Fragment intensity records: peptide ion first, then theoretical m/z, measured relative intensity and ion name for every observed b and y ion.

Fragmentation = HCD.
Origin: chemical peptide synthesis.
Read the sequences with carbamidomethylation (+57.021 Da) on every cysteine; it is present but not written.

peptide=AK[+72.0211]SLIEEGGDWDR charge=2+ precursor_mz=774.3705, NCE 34
175.119	574	y1
272.160	511	b2
359.193	361	b3
472.277	102	b4
476.225	350	y3
705.295	314	y6
834.338	299	y7
963.380	707	y8
1076.464	570	y9
1189.548	340	y10
1276.580	999	y11

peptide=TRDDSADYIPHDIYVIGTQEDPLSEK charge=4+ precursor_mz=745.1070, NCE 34
147.113	120	y1
276.155	54	y2
287.166	30	y5^2
363.187	263	y3
373.183	19	b3
409.201	27	y7^2
462.688	24	b8^2
473.230	14	y8^2
476.271	32	y4
488.210	54	b4
573.324	868	y5
575.242	21	b5
636.286	86	b11^2
646.279	24	b6
678.325	31	b18^3
688.351	221	y6
693.800	762	b12^2
750.342	714	b13^2
761.306	386	b7
817.394	336	y7
831.873	774	b14^2
872.414	35	b23^3
881.408	379	b15^2
924.369	323	b8
937.950	67	b16^2
945.452	156	y8
966.460	33	b17^2
1037.453	999	b9
1046.500	56	y9
1103.521	247	y10
1134.506	21	b10
1216.606	43	y11
1271.565	19	b11
1386.592	31	b12

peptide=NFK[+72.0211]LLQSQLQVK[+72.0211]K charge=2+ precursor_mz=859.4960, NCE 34
147.113	201	y1
262.119	42	b2
347.229	367	y2
446.297	228	y3
452.250	57	b7^2
462.235	999	b3
574.356	151	y4
575.319	154	b4
687.440	102	y5
688.403	50	b5
815.499	54	y6
902.531	328	y7
1030.589	198	y8
1143.673	361	y9
1256.757	276	y10
1456.873	49	y11

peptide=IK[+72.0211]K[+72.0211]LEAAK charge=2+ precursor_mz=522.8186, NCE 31
147.113	372	y1
218.150	176	y2
266.160	4	y5^2
289.187	213	y3
314.207	512	b2
366.219	7	y6^2
378.729	13	b5^2
418.230	179	y4
466.277	456	y7^2
514.324	272	b3
531.314	271	y5
627.408	45	b4
731.430	999	y6
756.450	30	b5
827.487	40	b6
898.524	15	b7
931.546	580	y7

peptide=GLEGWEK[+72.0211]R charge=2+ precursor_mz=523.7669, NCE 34
171.113	360	b2
175.119	262	y1
300.155	33	b3
345.682	42	y4^2
357.177	72	b4
375.235	364	y2
504.278	370	y3
690.357	248	y4
747.378	999	y5
876.421	706	y6

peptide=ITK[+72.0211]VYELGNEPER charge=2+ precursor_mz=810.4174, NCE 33
175.119	999	y1
215.139	211	b2
401.214	216	y3
415.255	220	b3
514.324	157	b4
701.321	384	y6
814.405	324	y7
943.448	270	y8
1106.511	650	y9
1205.580	257	y10